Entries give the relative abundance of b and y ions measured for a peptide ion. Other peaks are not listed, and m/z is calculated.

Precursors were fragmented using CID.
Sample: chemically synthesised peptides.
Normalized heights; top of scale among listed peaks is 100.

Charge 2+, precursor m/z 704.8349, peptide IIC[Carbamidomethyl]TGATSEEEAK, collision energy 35
* 218.150	2 y2
* 227.175	8 b2
* 347.193	3 y3
* 387.206	18 b3
* 397.182	5 y7++
* 432.701	1 y8++
* 476.235	8 y4
* 488.254	7 b4
* 545.275	5 b5
* 591.751	100 y11++
* 605.278	7 y5
* 616.312	11 b6
* 648.293	6 y12++
* 692.310	20 y6
* 717.360	2 b7
* 793.357	31 y7
* 804.392	1 b8
* 864.395	17 y8
* 921.416	39 y9
* 933.435	2 b9
* 1022.464	45 y10
* 1062.477	3 b10
* 1182.494	53 y11
* 1191.520	4 b11
* 1262.557	4 b12

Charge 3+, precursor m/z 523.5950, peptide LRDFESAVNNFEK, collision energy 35
* 270.192	2 b2
* 276.155	4 y2
* 326.158	10 y5++
* 331.169	9 b5++
* 374.685	9 b6++
* 375.693	31 y6++
* 385.219	2 b3
* 410.203	62 b7++
* 411.211	24 y7++
* 423.224	6 y3
* 454.727	18 y8++
* 459.738	59 b8++
* 516.759	2 b9++
* 532.288	3 b4
* 537.267	13 y4
* 573.781	7 b10++
* 592.783	1 y10++
* 647.315	10 b11++
* 650.296	1 y11++
* 651.310	100 y5
* 661.330	20 b5
* 711.836	72 b12++
* 728.347	1 y12++
* 748.362	10 b6
* 750.378	53 y6
* 819.400	35 b7
* 821.415	10 y7
* 908.447	6 y8
* 918.468	5 b8

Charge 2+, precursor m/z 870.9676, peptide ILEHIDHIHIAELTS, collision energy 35
* 493.277	3 b4
* 520.261	2 y5
* 554.799	16 b9++
* 606.361	6 b5
* 611.341	10 b10++
* 633.345	3 y6
* 646.859	12 b11++
* 693.362	7 y12++
* 711.380	58 b12++
* 721.388	9 b6
* 757.884	5 y13++
* 767.922	100 b13++
* 770.404	11 y7
* 814.426	3 y14++
* 818.446	48 b14++
* 858.447	3 b7
* 883.488	1 y8
* 971.531	14 b8
* 1020.547	5 y9
* 1108.590	14 b9
* 1135.574	6 y10
* 1221.674	20 b10
* 1248.658	3 y11
* 1292.711	9 b11
* 1421.754	2 b12

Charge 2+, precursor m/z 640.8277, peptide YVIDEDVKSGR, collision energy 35
* 232.140	2 y2
* 263.139	18 b2
* 273.672	2 y5++
* 319.172	16 y3
* 331.185	4 y6++
* 376.223	4 b3
* 395.706	9 y7++
* 447.267	15 y4
* 453.220	9 y8++
* 481.745	2 b8++
* 491.250	8 b4
* 509.762	100 y9++
* 525.261	4 b9++
* 546.336	22 y5
* 553.772	3 b10++
* 559.296	21 y10++
* 620.293	7 b5
* 661.363	15 y6
* 735.320	7 b6
* 790.405	24 y7
* 834.388	5 b7
* 905.432	44 y8
* 962.483	2 b8
* 1018.516	47 y9
* 1049.515	1 b9
* 1117.585	2 y10

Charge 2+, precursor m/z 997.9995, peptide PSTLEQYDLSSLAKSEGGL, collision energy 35
* 375.187	3 y4
* 399.224	7 b4
* 431.237	2 y9++
* 462.219	11 y5
* 474.753	5 y10++
* 528.266	23 b5
* 531.295	2 y11++
* 588.809	2 y12++
* 590.314	60 y6
* 656.325	26 b6
* 661.352	65 y7
* 670.341	5 y13++
* 734.370	6 y14++
* 767.393	7 b14++
* 774.436	36 y8
* 798.891	7 y15++
* 810.909	18 b15++
* 819.388	28 b7
* 855.433	5 y16++
* 861.468	82 y9
* 875.431	64 b16++
* 903.941	32 b17++
* 905.957	5 y17++
* 932.452	54 b18++
* 934.415	77 b8
* 948.500	100 y10
* 949.473	52 y18++
* 1047.499	32 b9
* 1061.584	69 y11
* 1134.531	25 b10
* 1176.611	67 y12
* 1221.563	12 b11
* 1334.647	15 b12
* 1339.674	55 y13
* 1405.685	24 b13
* 1467.733	38 y14
* 1533.780	23 b14
* 1596.775	22 y15
* 1620.812	4 b15
* 1709.859	5 y16
* 1749.854	1 b16
* 1810.907	3 y17

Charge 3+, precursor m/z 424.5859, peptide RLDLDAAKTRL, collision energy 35
* 259.176	13 y4++
* 288.203	3 y2
* 294.695	16 y5++
* 307.169	1 b5++
* 330.214	100 y6++
* 342.687	1 b6++
* 378.206	3 b7++
* 385.219	27 b3
* 389.251	44 y3
* 444.269	23 y8++
* 492.777	1 b9++
* 498.303	8 b4
* 501.783	3 y9++
* 517.346	37 y4
* 558.325	3 y10++
* 588.383	13 y5
* 613.330	81 b5
* 659.420	4 y6
* 684.367	17 b6
* 755.405	13 b7

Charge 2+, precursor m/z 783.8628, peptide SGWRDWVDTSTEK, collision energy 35
* 276.155	4 y2
* 377.203	6 y3
* 464.235	4 y4
* 487.241	3 b4
* 501.725	5 b8++
* 552.249	6 b9++
* 565.283	56 y5
* 595.765	2 b10++
* 602.268	16 b5
* 618.796	2 y10++
* 646.289	2 b11++
* 680.310	18 y6
* 710.810	3 b12++
* 711.836	2 y11++
* 740.347	4 y12++
* 788.347	1 b6
* 887.416	21 b7
* 965.457	13 y8
* 1002.443	100 b8
* 1080.484	4 y9
* 1103.490	10 b9
* 1190.522	8 b10
* 1291.570	6 b11
* 1420.613	19 b12
* 1422.665	3 y11

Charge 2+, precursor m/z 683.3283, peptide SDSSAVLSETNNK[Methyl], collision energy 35
* 203.066	1 b2
* 275.171	3 y2
* 290.098	3 b3
* 377.130	3 b4
* 389.214	13 y3
* 410.214	1 y7++
* 448.167	13 b5
* 459.748	2 y8++
* 490.262	25 y4
* 495.267	3 y9++
* 538.783	2 y10++
* 547.236	40 b6
* 582.299	10 y11++
* 619.305	57 y5
* 639.812	5 y12++
* 660.320	63 b7
* 706.337	100 y6
* 747.352	15 b8
* 819.421	87 y7
* 876.395	10 b9
* 918.489	40 y8
* 977.442	9 b10
* 989.526	9 y9
* 1076.558	3 y10
* 1091.485	1 b11
* 1163.590	1 y11
* 1205.528	4 b12

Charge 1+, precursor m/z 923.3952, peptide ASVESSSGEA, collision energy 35
* 450.183	1 y5
* 474.219	6 b5
* 537.215	20 y6
* 561.251	8 b6
* 648.284	11 b7
* 666.258	7 y7
* 705.305	17 b8
* 765.326	10 y8
* 834.348	100 b9

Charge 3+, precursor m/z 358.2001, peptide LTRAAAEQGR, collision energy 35
* 175.119	21 y1
* 180.603	3 y3++
* 186.124	2 b3++
* 215.139	9 b2
* 232.140	30 y2
* 245.124	11 y4++
* 257.161	12 b5++
* 280.643	34 y5++
* 292.679	18 b6++
* 316.162	4 y6++
* 371.240	5 b3
* 421.230	20 b8++
* 429.731	47 y8++
* 442.277	9 b4
* 480.254	100 y9++
* 489.242	39 y4
* 513.314	23 b5
* 560.279	14 y5
* 584.352	21 b6
* 713.394	6 b7

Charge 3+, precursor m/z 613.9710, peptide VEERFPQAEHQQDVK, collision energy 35
* 229.118	1 b2
* 246.181	13 y2
* 377.696	1 y6++
* 590.291	1 y10++
* 661.330	1 b5
* 676.323	3 b11++
* 740.352	2 b12++
* 741.876	1 y12++
* 754.384	2 y6
* 797.866	100 b13++
* 806.397	4 y13++
* 847.400	9 b14++
* 870.919	3 y14++
* 886.442	1 b7
* 957.479	1 b8
* 1086.521	3 b9

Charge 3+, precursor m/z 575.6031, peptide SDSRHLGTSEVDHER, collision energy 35
* 221.114	7 y3++
* 278.627	14 y4++
* 292.133	7 b5++
* 304.162	7 y2
* 328.162	14 y5++
* 348.675	21 b6++
* 377.186	43 b7++
* 427.709	21 b8++
* 436.199	29 y7++
* 441.220	71 y3
* 471.225	21 b9++
* 486.723	29 y8++
* 515.233	21 y9++
* 535.747	93 b10++
* 556.247	100 y4
* 583.258	29 b5
* 585.281	7 b11++
* 642.794	86 b12++
* 655.316	79 y5
* 696.342	14 b6
* 711.324	14 b13++
* 753.364	14 b7
* 761.871	21 y13++
* 775.845	29 b14++
* 784.358	21 y6
* 854.411	14 b8
* 871.390	36 y7
* 972.438	14 y8
* 1029.460	29 y9